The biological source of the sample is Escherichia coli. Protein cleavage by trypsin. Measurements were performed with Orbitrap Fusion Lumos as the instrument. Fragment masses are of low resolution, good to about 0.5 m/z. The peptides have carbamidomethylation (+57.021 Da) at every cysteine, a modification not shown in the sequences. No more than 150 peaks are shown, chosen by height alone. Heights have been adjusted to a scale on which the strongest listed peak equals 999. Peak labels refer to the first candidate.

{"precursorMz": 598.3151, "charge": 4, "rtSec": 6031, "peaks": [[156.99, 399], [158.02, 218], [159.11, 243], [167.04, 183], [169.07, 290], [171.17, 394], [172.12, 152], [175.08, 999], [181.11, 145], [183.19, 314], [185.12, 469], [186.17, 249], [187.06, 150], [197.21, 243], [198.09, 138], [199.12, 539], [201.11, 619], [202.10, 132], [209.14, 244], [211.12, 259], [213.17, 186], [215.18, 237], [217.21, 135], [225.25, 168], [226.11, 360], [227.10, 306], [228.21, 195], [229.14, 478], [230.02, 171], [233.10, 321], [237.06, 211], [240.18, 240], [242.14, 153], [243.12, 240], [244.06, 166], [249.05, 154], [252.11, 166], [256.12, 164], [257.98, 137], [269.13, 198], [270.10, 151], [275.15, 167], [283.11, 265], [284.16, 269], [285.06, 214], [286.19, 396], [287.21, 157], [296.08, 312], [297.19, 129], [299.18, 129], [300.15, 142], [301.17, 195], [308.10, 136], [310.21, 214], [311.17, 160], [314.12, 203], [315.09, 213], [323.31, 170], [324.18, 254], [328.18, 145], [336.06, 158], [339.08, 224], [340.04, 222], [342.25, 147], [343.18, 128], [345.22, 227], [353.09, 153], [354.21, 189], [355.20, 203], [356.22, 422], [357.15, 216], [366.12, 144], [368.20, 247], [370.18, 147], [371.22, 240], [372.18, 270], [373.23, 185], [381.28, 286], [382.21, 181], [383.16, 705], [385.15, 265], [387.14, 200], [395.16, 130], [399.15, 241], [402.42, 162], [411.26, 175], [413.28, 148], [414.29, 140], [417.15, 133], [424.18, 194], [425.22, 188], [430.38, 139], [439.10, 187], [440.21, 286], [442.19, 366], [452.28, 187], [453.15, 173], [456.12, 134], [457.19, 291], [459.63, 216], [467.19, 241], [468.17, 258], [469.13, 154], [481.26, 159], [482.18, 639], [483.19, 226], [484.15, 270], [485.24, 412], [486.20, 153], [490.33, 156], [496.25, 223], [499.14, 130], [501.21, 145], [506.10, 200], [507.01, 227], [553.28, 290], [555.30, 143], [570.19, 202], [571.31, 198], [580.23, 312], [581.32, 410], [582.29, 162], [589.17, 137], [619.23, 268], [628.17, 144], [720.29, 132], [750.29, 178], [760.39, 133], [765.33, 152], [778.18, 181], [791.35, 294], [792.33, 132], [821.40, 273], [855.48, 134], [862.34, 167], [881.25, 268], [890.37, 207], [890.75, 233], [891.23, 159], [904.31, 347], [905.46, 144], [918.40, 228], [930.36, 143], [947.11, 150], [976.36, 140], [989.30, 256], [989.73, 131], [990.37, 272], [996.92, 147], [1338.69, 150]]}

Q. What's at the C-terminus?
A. R, arginine.

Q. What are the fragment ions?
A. 175.08: y1 | 383.16: y3 | 482.18: y4 | 619.23: y5 | 750.29: y6 | 821.40: y7 | 918.40: y8 | 1338.69: y12 | 890.37: y16^2 | 947.11: y17^2 | 171.17: b2 | 399.15: b4 | 156.99: y1-18 or y2^2 | 483.19: y4 iso1

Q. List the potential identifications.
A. LGVEVIAVDRYADAPAMHVAHR
ID confidence: very high, 99%

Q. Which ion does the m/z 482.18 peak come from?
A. Ion y4 is the peak at m/z 482.18: the last 4 residues (VAHR), charge 1+.

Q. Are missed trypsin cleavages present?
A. The number of missed sites is 1: after R10.